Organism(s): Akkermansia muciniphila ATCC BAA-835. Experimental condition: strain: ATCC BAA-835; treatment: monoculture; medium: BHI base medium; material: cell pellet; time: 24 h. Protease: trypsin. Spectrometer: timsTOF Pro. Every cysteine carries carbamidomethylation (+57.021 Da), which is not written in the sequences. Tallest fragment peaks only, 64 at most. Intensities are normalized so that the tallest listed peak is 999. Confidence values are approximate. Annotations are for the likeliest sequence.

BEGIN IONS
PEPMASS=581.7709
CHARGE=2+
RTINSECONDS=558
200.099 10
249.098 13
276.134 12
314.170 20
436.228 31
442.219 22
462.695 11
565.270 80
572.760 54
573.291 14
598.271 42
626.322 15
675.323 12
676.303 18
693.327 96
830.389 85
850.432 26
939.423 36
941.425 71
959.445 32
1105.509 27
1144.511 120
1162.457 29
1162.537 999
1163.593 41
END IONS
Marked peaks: y4+ 436.23, y5+ +E 565.27, y6+ +Q 693.33, y7+ +H 830.39, y9+ +FQ 1105.51, b5+ 598.27, y6-H2O+ 675.32, y6-NH3+ 676.30, y8-NH3+ 941.43, precursor-H2O++ 572.76, precursor+ 1162.54
Best hit: GFQHQEGGFR
Est. probability: 0.99
Share of listed intensity explained: 79%
Backbone bonds with an ion: 5 of 9
From protein: Pseudouridine synthase (Amuc_0242, B2UMD6)
Peptide ends: one end was not made by the enzyme
Order taken from the database: F2-Q3, G7-R10